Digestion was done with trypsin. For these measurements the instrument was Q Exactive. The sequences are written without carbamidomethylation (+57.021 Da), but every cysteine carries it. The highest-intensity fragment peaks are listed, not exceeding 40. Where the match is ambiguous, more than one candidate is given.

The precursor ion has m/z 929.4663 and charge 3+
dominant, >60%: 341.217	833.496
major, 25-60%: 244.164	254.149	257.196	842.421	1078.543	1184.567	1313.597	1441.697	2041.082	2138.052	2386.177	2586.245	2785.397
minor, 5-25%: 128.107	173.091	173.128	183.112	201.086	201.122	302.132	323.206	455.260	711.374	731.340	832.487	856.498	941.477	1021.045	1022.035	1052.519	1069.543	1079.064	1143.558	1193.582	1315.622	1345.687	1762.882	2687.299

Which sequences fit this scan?
#1 VTAETEN[Deamidated]GKTVTIKEDQVMQQNPPK, 95%

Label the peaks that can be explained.
244.16 is y2 +PK, 341.22 is y3 +P, 455.26 is y4 +N, 711.37 is y6 +QQ, 842.42 is y7 +M, 941.48 is y8 +V, 1069.54 is y9 +Q, 1184.57 is y10 +D, 1313.60 is y11 +E, 1441.70 is y12 +K, 2041.08 is y18, 1021.05 is y18^2, 1078.54 is y19^2 +N[Deamidated], 2386.18 is y21 +TE, 1193.58 is y21^2, 2586.25 is y23 +AE, 2687.30 is y24 +T, 201.12 is b2 +VT, 1345.69 is b13, 323.21 is y3-H2O, 1052.52 is y9-NH3, 2138.05 is y19-H2O, 183.11 is b2-H2O, 254.15 is b3-H2O, 173.13 is a2, 173.09 is internal TA, 201.09 is internal AE, 302.13 is internal TAE

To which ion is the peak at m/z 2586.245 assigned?
m/z 2586.245 is labelled y23, which refers to the last 23 residues (AETENGKTVTIKEDQVMQQNPPK), charge 1+.

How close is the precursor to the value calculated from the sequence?
The calculated m/z equals 929.4674; accordingly, the error equals -1.2 ppm.

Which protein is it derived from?
Myosin-6 (Myh6, Q02566), residues 59 to 83.

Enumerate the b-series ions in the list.
b2 and b13.